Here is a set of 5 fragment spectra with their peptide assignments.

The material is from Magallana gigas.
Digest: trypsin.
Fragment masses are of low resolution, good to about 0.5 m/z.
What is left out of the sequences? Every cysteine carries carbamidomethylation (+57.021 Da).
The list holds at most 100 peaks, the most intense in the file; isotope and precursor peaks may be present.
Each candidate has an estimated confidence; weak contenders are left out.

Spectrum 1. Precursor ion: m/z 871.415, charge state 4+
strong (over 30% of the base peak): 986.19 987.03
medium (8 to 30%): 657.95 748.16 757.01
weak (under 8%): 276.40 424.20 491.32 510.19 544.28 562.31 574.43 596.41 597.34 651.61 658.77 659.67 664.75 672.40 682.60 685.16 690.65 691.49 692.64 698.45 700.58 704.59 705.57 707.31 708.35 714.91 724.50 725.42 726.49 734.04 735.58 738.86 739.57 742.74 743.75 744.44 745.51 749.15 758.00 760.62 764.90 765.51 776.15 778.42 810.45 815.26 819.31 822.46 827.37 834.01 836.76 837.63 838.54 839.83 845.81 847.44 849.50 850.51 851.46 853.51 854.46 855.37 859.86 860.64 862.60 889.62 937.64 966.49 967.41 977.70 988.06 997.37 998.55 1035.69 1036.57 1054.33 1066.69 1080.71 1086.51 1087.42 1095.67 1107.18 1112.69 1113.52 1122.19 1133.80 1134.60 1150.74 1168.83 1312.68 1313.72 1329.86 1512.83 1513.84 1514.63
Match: FFKDWLESMGATVPPPNEPEEPKEPQPEEK - high
Fragment matches: y17^2+ 986.19; y17^3+ 657.95; b13^2+ 757.01; b6-18 819.31; y20^3+ or b13-18^2+ 748.16

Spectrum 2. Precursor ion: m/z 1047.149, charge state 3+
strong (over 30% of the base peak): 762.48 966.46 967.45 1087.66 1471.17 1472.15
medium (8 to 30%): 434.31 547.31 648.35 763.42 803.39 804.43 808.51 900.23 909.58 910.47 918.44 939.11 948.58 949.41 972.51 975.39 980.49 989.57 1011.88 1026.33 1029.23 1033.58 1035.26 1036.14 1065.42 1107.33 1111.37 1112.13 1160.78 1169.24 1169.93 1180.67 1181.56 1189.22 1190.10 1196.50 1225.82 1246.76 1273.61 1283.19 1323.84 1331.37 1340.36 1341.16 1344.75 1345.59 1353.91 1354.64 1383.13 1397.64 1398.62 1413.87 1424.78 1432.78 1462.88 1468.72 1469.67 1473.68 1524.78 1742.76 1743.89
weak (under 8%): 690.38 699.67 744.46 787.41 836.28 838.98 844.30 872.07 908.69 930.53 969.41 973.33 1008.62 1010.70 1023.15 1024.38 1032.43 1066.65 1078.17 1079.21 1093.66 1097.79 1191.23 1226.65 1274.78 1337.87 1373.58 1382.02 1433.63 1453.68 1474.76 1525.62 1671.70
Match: VVDFDNLDDYKEAFAGCDVGFNTLGTTR - very high
Fragment matches: y4 434.31; y5 547.31; y6 648.35; y7 762.48; y8 909.58; y9 966.46; y10 1065.42; y11 1180.67; y13 1397.64; y14 1468.72; y15^2+ 808.51; y16^2+ 844.30; y17^2+ 908.69; y18^2+ 972.51; y21^2+ 1169.24; y22^2+ 1225.82; y24^2+ 1340.36; y25^2+ 1413.87; y26^2+ 1471.17; b6 690.38; b7 803.39; b8 918.44; b9 1033.58; b10 1196.50; b12 1453.68; b13 1524.78; b14 1671.70; b14^2+ 836.28; b15 1742.76; b15^2+ 872.07; b17^2+ 980.49; b19^2+ 1087.66; b22^2+ 1246.76; b24^2+ 1353.91; b25^2+ 1382.02; b26^2+ 1432.78; y7-18 744.46; y9-18 948.58; y9-17 949.41; b24-18^2+ 1344.75; y7 isotope 763.42; y8 isotope 910.47; y9 isotope 967.45; y11 isotope 1181.56; b13 isotope 1525.62; b15 isotope 1743.89

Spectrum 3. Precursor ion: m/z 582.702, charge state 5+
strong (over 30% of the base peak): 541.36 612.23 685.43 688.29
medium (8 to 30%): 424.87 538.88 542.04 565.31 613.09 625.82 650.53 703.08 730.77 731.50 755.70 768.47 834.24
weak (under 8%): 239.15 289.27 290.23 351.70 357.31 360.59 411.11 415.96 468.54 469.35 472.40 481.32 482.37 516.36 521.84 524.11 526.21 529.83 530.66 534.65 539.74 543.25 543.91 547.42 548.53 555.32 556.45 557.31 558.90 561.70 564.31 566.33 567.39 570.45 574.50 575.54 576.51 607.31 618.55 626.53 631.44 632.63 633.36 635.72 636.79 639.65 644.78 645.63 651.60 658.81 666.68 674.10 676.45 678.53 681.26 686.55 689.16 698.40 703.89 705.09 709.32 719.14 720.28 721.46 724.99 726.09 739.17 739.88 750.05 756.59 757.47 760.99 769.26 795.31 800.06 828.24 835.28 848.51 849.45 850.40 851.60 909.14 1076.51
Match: TATHPVLQIDPDFREFLERDGDLPK - very high
Fragment matches: y3 357.31; y13^3+ 541.36; y15^3+ 612.23; y16^3+ 650.53; y17^3+ 688.29; y18^3+ 730.77; y19^3+ 768.47; y21^3+ 834.24; b4 411.11; b6 607.31; b7 720.28; b8 848.51; b8^2+ 424.87; b10 1076.51; b10^2+ 538.88; b7 isotope 721.46; b8 isotope 849.45

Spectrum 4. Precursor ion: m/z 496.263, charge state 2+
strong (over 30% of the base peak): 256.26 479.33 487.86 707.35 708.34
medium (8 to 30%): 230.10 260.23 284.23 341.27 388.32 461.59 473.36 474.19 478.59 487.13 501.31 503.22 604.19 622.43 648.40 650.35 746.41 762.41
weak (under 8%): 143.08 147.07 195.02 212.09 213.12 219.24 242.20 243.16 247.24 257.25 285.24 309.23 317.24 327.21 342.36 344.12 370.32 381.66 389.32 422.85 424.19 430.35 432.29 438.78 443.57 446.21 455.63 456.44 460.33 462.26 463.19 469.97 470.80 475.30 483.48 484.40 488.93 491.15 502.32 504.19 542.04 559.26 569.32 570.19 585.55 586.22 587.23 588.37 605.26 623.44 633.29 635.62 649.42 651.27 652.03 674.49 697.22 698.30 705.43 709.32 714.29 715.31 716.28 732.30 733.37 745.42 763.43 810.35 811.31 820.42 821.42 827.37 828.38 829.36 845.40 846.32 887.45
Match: DNNFLQLK - very high
Fragment matches: y1 147.07; y2 260.23; y3 388.32; y4 501.31; y5 648.40; y6 762.41; b2 230.10; b3 344.12; b4 491.15; b5 604.19; b6 732.30; b7 845.40; y2-18 242.20; y6-17 745.42; b2-18 212.09; b5-18 586.22; b5-17 587.23; b6-17 715.31; b7-17 828.38; prec-18^2+ 487.13; y3 isotope 389.32; y4 isotope 502.32; b5-17 isotope 588.37; b5 isotope 605.26; y5 isotope 649.42; b6-17 isotope 716.28; b6 isotope 733.37; y6 isotope 763.43; b7-17 isotope 829.36; b7 isotope 846.32

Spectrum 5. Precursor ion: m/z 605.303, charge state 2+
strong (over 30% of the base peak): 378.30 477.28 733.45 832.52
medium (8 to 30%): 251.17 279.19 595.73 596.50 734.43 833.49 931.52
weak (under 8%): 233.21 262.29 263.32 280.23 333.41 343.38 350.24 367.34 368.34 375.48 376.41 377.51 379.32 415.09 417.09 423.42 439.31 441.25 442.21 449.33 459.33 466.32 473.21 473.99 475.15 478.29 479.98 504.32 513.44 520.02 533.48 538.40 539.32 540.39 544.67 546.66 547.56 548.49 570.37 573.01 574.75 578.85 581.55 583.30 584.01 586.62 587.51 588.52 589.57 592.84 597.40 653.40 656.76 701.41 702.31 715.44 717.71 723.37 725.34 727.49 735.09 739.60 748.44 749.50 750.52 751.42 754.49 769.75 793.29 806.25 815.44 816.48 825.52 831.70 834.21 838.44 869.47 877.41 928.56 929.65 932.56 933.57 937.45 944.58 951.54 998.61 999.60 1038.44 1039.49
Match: DYVVPESSSVK - very high
Fragment matches: y7 733.45; y7^2+ 367.34; y8 832.52; y9 931.52; b2 279.19; b3 378.30; b4 477.28; a2 251.17; a4 449.33; prec-18^2+ 596.50; b3 isotope 379.32; b4 isotope 478.29; y7 isotope 734.43; y8 isotope 833.49; y9 isotope 932.56